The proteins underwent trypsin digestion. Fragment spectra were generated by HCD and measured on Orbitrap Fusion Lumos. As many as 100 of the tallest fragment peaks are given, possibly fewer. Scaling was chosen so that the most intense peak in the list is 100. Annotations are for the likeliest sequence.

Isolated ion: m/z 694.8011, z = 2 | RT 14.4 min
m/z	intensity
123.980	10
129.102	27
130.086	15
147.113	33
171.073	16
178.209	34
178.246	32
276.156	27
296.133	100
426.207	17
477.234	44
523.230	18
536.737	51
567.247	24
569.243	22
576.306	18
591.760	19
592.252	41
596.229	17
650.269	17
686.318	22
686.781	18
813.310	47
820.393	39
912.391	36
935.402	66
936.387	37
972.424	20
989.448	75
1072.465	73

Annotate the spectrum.
y1 147.11; y2 276.16; y4 477.23; y5 576.31; y8 935.40; y9 1072.47; y9 2+ 536.74; b5 569.24; b7 813.31; b8 912.39; y1-H2O 129.10; y1-NH3 130.09; y10-H2O 2+ 591.76; y10-NH3 2+ 592.25

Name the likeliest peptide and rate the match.
* STQHDDEVSNEK | 99%